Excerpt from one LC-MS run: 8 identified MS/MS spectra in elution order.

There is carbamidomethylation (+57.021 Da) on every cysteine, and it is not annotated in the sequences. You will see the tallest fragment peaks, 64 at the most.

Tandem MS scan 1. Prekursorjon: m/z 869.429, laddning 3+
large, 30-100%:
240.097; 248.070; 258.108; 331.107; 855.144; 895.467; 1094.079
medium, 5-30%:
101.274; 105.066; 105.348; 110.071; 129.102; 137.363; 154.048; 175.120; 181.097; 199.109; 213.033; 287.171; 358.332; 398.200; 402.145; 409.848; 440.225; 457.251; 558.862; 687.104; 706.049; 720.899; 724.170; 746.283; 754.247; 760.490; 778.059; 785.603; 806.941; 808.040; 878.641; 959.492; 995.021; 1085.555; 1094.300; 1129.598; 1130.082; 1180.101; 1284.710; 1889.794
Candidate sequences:
1. SCTAPTAQPHDRPLTASSSLAPGQR - 0.90
Formula: C107H176N36O38S
Calculated monoisotopic mass: 2605.2667 Da
Bond coverage: 10 of 24
Protein's organism: Homo sapiens
Measured neutral mass: 2605.265 Da
Assignments: 110.071 = immonium H | 175.120 = y1 | 181.097 = PT-H2O internal | 199.109 = PT internal | 248.070 = b2 | 331.107 = b3-H2O | 402.145 = b4-H2O | 440.225 = y4-NH3 | 457.251 = y4 | 720.899 = y14++ | 895.467 = y17++ | 959.492 = y18++ | 995.021 = y19++ | 1085.555 = y21-NH3++ | 1094.079 = y21++ | 1129.598 = y22++ | 1180.101 = y23++ | 1284.710 = y13

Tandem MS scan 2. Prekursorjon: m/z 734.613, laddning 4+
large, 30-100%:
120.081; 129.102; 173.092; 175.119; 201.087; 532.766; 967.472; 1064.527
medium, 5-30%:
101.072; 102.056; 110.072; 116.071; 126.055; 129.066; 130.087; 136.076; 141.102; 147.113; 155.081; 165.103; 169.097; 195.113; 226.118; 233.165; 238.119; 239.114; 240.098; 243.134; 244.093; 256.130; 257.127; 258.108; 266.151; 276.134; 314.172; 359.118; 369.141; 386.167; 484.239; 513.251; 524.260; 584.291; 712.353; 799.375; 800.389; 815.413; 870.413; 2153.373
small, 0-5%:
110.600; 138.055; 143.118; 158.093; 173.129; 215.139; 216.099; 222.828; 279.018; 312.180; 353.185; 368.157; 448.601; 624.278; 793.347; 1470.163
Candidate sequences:
1. AELFQQEQQSADKPASLPPASQASNHR - 0.90
Formula: C124H195N39O44
Calculated monoisotopic mass: 2934.4220 Da
Bond coverage: 11 of 26
Protein's organism: Homo sapiens
Measured neutral mass: 2934.423 Da
Assignments: 101.072 = immonium Q | 102.056 = immonium E | 110.072 = immonium H | 120.081 = immonium F | 141.102 = PA-CO internal | 158.093 = y1-NH3 | 169.097 = PA internal | 173.092 = a2 | 175.119 = y1 | 195.113 = PP internal | 201.087 = b2 | 215.139 = EL-CO internal | 216.099 = QS internal | 238.119 = y6+++ | 240.098 = QE-H2O internal | 243.134 = EL internal | 256.130 = PAS internal | 257.127 = y4++ | 258.108 = QE internal | 266.151 = PPA internal | 276.134 = FQ internal | 312.180 = y2 | 314.172 = b3 | 353.185 = PPAS internal | 368.157 = QQE-H2O internal | 386.167 = QQE internal | 484.239 = y9++ | 513.251 = y4 | 524.260 = y10-NH3++ | 532.766 = y10++ | 584.291 = y5 | 712.353 = y6 | 799.375 = y7 | 870.413 = y8 | 967.472 = y9 | 1064.527 = y10

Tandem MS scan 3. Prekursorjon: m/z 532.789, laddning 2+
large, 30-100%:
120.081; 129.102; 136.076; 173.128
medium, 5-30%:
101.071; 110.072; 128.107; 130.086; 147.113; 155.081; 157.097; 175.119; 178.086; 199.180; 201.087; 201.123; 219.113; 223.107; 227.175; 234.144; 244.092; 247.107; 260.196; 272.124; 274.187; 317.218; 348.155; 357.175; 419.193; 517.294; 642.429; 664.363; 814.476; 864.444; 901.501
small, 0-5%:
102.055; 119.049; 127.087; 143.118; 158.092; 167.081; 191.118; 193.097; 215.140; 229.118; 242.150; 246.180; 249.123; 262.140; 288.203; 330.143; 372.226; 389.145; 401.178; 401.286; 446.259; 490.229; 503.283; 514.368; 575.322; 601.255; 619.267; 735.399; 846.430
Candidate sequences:
1. TVEAFAEAVK - 0.90
Formula: C48H77N11O16
Calculated monoisotopic mass: 1063.5550 Da
Bond coverage: 8 of 9
Protein's organism: Homo sapiens
Measured neutral mass: 1063.563 Da
Assignments: 102.055 = immonium E | 120.081 = immonium F | 129.102 = y1-H2O | 130.086 = y1-NH3 | 147.113 = y1 | 173.128 = a2 | 201.123 = b2 | 246.180 = y2 | 272.124 = AEA internal | 317.218 = y3 | 330.143 = EAF-H2O internal | 348.155 = EAF internal | 419.193 = EAFA internal | 446.259 = y4 | 517.294 = y5 | 664.363 = y6 | 735.399 = y7 | 846.430 = y8-H2O | 864.444 = y8

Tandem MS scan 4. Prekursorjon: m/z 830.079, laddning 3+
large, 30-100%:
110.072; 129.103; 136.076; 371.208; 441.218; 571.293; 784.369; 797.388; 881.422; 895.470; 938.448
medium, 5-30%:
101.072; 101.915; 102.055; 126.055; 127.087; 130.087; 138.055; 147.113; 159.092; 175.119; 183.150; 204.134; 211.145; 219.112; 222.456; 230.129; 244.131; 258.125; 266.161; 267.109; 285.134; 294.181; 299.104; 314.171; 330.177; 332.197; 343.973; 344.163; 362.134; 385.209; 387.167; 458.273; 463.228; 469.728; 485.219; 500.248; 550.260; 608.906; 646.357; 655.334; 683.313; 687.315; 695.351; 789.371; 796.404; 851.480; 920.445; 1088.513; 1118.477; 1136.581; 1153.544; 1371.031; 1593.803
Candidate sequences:
1. TPEHFALVPLTESQGPPHSGSGSR - 0.90
Formula: C108H166N32O36
Calculated monoisotopic mass: 2487.2142 Da
Bond coverage: 11 of 23
Protein's organism: Homo sapiens
Measured neutral mass: 2487.215 Da
Assignments: 101.072 = immonium Q | 102.055 = immonium E | 110.072 = immonium H | 175.119 = y1 | 183.150 = PL-CO internal | 211.145 = PL internal | 219.112 = FA internal | 267.109 = EH internal | 285.134 = HF internal | 332.197 = FAL internal | 344.163 = y7++ | 441.218 = y9++ | 463.228 = y5 | 469.728 = y10++ | 485.219 = EHFA internal | 550.260 = y6 | 683.313 = b6 | 687.315 = y7 | 695.351 = PEHFAL internal | 784.369 = y8 | 796.404 = b7 | 797.388 = y16++ | 881.422 = y9 | 895.470 = b8 | 920.445 = y10-H2O | 938.448 = y10 | 1136.581 = y22-H2O++ | 1153.544 = y12

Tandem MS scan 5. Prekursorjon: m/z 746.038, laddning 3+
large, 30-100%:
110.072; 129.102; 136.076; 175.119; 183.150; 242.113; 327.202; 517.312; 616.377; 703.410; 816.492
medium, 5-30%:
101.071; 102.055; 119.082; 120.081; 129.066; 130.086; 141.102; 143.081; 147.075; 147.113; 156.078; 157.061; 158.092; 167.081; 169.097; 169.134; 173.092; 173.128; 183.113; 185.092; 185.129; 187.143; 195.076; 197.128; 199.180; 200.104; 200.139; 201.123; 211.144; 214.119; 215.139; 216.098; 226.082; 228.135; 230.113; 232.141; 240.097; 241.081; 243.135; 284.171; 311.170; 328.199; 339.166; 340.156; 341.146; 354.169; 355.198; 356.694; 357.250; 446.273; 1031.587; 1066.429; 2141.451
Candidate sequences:
1. SGPLPSSSGSSSSSSQLSVATLGR - 0.90
Formula: C90H154N28O38
Calculated monoisotopic mass: 2235.0979 Da
Bond coverage: 10 of 23
Protein's organism: Homo sapiens
Measured neutral mass: 2235.092 Da
Assignments: 101.071 = immonium Q | 158.092 = y1-NH3 | 175.119 = y1 | 214.119 = a3 | 232.141 = y2 | 242.113 = b3 | 327.202 = a4 | 328.199 = y3-NH3 | 355.198 = b4 | 446.273 = y4 | 517.312 = y5 | 616.377 = y6 | 703.410 = y7 | 816.492 = y8 | 1031.587 = y10

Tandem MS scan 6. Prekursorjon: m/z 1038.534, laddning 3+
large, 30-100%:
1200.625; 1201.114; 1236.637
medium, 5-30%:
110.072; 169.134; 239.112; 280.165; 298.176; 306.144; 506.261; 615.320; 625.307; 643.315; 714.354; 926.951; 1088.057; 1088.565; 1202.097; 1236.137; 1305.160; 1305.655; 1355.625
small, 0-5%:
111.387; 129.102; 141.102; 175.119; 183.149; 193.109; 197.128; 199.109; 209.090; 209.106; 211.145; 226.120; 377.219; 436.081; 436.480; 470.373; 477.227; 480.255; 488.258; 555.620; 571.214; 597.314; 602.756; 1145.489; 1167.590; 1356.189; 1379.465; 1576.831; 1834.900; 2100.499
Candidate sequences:
1. [Gln->pyro-Glu]-QPPVTHAPQPLLPGSVRPLPCGPQEAACR - 0.90
Formula: C136H217N41O39S2
Calculated monoisotopic mass: 3112.5699 Da
Bond coverage: 10 of 28
Protein's organism: Homo sapiens
Measured neutral mass: 3112.580 Da
Assignments: 110.072 = immonium H | 175.119 = y1 | 209.090 = b2 | 239.112 = y4++ | 280.165 = PVT-H2O internal | 298.176 = PVT internal | 306.144 = b3 | 477.227 = y4 | 488.258 = b5-H2O | 506.261 = b5 | 615.320 = a6 | 625.307 = b6-H2O | 643.315 = b6 | 714.354 = b7 | 1088.057 = y20++ | 1088.565 = y20++ 13C | 1145.489 = y10 | 1200.625 = y22++ | 1236.137 = y23++ | 1355.625 = y12 | 1834.900 = y17-NH3

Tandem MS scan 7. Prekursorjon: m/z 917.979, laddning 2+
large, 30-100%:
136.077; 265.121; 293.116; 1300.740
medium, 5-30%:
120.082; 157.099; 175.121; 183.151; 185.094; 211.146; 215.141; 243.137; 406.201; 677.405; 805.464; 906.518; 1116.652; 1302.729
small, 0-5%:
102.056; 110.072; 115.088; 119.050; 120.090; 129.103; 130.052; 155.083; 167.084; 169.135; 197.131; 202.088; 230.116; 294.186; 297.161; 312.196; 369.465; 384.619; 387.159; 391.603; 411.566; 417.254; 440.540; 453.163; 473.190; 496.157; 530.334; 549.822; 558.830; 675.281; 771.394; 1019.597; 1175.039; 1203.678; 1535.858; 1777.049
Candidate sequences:
1. YELEPSPLTQFILER - 0.99
Formula: C85H131N19O26
Calculated monoisotopic mass: 1833.9513 Da
Bond coverage: 12 of 14
Protein's organism: Homo sapiens
Measured neutral mass: 1833.943 Da
Assignments: 102.056 = immonium E | 120.082 = immonium F | 136.077 = immonium Y | 157.099 = PS-CO internal | 167.084 = PS-H2O internal | 175.121 = y1 | 183.151 = PL-CO internal | 185.094 = PS internal | 197.131 = LT-H2O internal | 211.146 = PL internal | 215.141 = LT internal | 230.116 = TQ internal | 243.137 = EL internal | 265.121 = a2 | 293.116 = b2 | 294.186 = PLT-H2O internal | 312.196 = PLT internal | 406.201 = b3 | 417.254 = y3 | 530.334 = y4 | 549.822 = y9-H2O++ | 558.830 = y9++ | 677.405 = y5 | 805.464 = y6 | 906.518 = y7 | 1019.597 = y8 | 1116.652 = y9 | 1203.678 = y10 | 1300.740 = y11

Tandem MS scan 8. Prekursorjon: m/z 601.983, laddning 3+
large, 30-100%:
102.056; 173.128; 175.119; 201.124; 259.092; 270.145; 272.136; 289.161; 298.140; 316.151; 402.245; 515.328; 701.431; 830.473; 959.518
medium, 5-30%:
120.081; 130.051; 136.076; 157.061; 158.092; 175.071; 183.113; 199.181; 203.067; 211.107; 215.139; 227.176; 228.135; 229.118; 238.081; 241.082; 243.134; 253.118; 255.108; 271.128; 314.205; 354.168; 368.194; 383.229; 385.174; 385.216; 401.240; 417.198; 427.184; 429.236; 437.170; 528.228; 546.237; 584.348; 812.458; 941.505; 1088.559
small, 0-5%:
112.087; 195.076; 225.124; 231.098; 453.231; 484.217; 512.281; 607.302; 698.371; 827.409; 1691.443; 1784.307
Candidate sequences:
1. N[Deamidated]SLISSLEEEVSILNR - 0.99
Formula: C76H130N20O30
Calculated monoisotopic mass: 1802.9262 Da
Bond coverage: 11 of 15
Protein's organism: Homo sapiens
Measured neutral mass: 1802.927 Da
Assignments: 102.056 = immonium E | 112.087 = immonium R-NH3 | 158.092 = y1-NH3 | 173.128 = SL-CO internal | 175.071 = a2 | 175.119 = y1 | 183.113 = SL-H2O internal | 199.181 = LI-CO internal | 201.124 = SL internal | 203.067 = b2 | 211.107 = EV-H2O internal | 215.139 = LE-CO internal | 225.124 = LE-H2O internal | 227.176 = LI internal | 228.135 = LN internal | 229.118 = EV internal | 231.098 = EE-CO internal | 241.082 = EE-H2O internal | 243.134 = LE internal | 259.092 = EE internal | 272.136 = y2-NH3 | 289.161 = y2 | 298.140 = b3-H2O | 314.205 = SLI internal | 316.151 = b3 | 385.216 = y3-NH3 | 401.240 = a4 | 402.245 = y3 | 417.198 = SSLE internal | 429.236 = b4 | 515.328 = y4 | 584.348 = y5-H2O | 698.371 = b7-H2O | 701.431 = y6 | 812.458 = y7-H2O | 827.409 = b8-H2O | 830.473 = y7 | 941.505 = y8-H2O | 959.518 = y8 | 1088.559 = y9

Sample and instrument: The sample was taken from Homo sapiens. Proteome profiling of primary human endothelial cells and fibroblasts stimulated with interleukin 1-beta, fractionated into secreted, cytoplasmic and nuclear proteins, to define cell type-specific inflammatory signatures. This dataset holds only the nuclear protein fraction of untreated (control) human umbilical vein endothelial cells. Experimental condition: strain: primary human umbilical vein endothelial cells (HUVEC); material: cells; extract: nuclear protein fraction; treatment: untreated control; method: Q Exactive, data-dependent label-free. The peptides come from proteins digested with trypsin. For these spectra the fragmentation method was HCD.